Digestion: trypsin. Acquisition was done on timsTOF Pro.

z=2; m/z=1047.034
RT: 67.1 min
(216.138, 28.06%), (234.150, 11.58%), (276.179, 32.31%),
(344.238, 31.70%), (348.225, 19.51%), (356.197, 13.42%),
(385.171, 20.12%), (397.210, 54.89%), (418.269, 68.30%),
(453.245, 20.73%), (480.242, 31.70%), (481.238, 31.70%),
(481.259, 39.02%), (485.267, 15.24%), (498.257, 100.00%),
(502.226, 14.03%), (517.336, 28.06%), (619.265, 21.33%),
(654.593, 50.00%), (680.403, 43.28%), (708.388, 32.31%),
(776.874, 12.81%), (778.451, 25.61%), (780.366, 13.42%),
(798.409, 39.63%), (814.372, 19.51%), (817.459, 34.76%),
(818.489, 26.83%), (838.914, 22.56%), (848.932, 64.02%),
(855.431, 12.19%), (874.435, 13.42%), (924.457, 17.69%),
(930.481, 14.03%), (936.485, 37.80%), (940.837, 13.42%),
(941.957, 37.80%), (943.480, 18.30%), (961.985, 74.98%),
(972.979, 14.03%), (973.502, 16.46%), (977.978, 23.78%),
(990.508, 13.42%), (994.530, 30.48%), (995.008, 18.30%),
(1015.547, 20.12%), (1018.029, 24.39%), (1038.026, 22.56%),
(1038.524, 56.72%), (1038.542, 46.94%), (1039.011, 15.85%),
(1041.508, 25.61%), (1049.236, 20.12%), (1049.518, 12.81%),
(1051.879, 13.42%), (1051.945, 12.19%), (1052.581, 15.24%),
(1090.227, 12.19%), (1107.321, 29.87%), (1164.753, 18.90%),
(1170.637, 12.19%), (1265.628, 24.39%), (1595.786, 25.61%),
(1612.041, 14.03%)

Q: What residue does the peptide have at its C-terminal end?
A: Lysine, written K.

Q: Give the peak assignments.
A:
418.269	y4
517.336	y5
680.403	y6
1052.581	y9
1595.786	y14
798.409	y14^2
848.932	y15^2
961.985	y17^2
990.508	y18^2
397.210	b4
498.257	b5
708.388	b7
1041.508	b10
216.138	y2-H2O
480.242	b5-H2O
1038.026	parent-H2O^2
1038.524	parent-NH3^2
385.171	int. GPET

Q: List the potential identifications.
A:
* LGPETPLAM[+15.9949]DQFPYVALSK - near certain

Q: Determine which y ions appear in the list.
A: y4, y5, y6, y9, y14, y15, y17 and y18.

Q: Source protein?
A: Intestinal-type alkaline phosphatase (ALPI, P19111), residues 82 to 100 (other genes whose proteins hold it: 4).

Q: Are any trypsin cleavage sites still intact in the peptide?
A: None were missed.